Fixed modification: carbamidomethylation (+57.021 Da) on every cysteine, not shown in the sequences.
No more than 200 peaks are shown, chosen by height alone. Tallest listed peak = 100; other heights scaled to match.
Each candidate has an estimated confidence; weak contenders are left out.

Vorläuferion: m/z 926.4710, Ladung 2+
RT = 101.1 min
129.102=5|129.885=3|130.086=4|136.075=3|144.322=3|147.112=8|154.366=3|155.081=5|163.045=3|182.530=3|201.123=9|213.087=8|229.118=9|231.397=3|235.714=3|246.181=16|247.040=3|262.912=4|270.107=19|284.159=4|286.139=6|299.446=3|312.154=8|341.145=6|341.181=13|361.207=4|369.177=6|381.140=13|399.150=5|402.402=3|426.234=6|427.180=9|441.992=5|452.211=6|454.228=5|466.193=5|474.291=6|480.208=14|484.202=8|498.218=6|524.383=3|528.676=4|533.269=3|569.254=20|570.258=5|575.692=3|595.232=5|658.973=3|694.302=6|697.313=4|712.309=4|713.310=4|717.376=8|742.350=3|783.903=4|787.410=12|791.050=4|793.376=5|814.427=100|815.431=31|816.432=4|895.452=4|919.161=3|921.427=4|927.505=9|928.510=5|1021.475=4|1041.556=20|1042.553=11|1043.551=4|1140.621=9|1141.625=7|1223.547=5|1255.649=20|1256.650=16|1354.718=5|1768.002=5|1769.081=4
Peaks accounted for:
129.102: y1-H2O
130.086: y1-NH3
147.112: y1
155.081: internal GP
201.123: a2
213.087: internal PD
229.118: b2
246.181: y2
270.107: internal GPD
286.139: b3
312.154: internal PDV
341.145: internal PGAD
361.207: y3
369.177: internal GPDV
399.150: internal EGPD
427.180: internal PDVD
454.228: internal PGADI
474.291: y4
480.208: b5-H2O
498.218: b5
569.254: internal PGADID
570.258: internal PGADID isotope
694.302: b7-H2O
712.309: b7
717.376: y7
783.903: y15++
793.376: b8-H2O
814.427: y8
815.431: y8 isotope
816.432: y8 2nd isotope
1021.475: b10-NH3
1041.556: y10
1042.553: y10 isotope
1043.551: y10 2nd isotope
1140.621: y11
1141.625: y11 isotope
1255.649: y12
1256.650: y12 isotope
1354.718: y13
Proposed peptides:
- VEGPDVDVNLPGADIDVK, 0.99
Mods: none; Chemical formula: C80H130N20O30; Explained intensity: 70%; Source protein: AHNAK nucleoprotein (AHNAK, A0A671VWS5); Protein positions: 3871-3888

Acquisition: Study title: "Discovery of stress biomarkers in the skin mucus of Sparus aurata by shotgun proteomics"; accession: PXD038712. This sample is of Sparus aurata origin. The sample: material: skin mucus; treatment: hypoxia. Proteins were subjected to digestion with trypsin. Acquisition instrument: Q Exactive.